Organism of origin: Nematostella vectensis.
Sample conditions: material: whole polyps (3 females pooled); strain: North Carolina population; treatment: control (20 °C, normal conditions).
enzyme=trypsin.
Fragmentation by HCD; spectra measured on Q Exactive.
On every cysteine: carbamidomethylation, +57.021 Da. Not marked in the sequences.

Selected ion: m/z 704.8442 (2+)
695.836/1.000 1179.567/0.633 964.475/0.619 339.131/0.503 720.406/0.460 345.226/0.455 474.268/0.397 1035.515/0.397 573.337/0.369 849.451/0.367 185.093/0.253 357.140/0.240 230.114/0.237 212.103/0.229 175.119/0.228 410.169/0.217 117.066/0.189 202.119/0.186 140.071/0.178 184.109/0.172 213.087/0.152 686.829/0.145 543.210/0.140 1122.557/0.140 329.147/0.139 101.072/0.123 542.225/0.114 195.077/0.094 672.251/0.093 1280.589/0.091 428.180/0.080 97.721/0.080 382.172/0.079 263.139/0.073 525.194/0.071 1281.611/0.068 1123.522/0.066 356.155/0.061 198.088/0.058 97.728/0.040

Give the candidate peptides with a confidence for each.
QTGSADEFVEGLR - 99%

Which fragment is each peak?
precursor-H2O++	695.84
y11	1179.57
y8	964.48
y6	720.41
y3	345.23
y4	474.27
y9	1035.52
y5	573.34
y7	849.45
b4-NH3	357.14
b2	230.11
b2-H2O	212.10
y1	175.12
a2	202.12
b2-NH3	213.09
b6-NH3	543.21
a1	101.07
b6-H2O	542.23
b7-NH3	672.25
b5-NH3	428.18
b4-H2O	356.16

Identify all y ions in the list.
y1, y3, y4, y5, y6, y7, y8, y9 and y11.

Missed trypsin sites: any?
Missed cleavages: none.

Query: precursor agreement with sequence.
The deviation from the calculated m/z of 704.8388 is +7.7 ppm.